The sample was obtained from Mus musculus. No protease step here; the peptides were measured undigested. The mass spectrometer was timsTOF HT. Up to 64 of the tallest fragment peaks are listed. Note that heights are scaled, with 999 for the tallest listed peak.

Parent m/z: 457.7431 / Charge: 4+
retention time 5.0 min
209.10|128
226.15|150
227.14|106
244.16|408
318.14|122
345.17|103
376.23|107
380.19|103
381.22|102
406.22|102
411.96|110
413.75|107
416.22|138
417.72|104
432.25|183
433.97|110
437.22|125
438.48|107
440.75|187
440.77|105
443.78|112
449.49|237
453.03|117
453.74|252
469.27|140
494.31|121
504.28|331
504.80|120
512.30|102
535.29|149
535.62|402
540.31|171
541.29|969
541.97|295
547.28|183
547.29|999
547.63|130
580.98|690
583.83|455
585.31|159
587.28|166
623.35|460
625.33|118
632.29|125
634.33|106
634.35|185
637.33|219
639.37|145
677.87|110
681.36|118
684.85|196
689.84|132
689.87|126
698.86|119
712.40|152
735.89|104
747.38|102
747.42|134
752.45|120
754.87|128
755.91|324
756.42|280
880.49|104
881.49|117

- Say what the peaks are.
  - y2 +PK, 244.16
- y3 +H, 381.22
- y4 +L, 494.31
- y5 +E, 623.35
- y6++ +K, 376.23
- y7 +E, 880.49
- y7++, 440.75
- y8++ +K, 504.80
- y9++ +A, 540.31
- y10++ +S, 583.83
- y11+++ +K, 432.25
- y12++ +E, 712.40
- y13++ +S, 755.91
- y13+++, 504.28
- y14+++ +E, 547.29
- y15+++ +T, 580.98
- y2-H2O, 226.15
- y2-NH3, 227.14
- SEK internal, 345.17
- EKSA internal, 416.22
- y7 iso1, 881.49

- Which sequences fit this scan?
  STESEKSAKEKELHPK
Reliability: high, 99%

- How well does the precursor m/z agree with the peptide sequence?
  Theory gives m/z 457.7416; the error is then +3.2 ppm.

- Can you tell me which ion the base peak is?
  m/z 547.29 represents y14+++, namely the last 14 residues (ESEKSAKEKELHPK), charge 3+.

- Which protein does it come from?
  NADH dehydrogenase [ubiquinone] flavoprotein 3, mitochondrial (Ndufv3, Q8BK30), residues 36 to 51.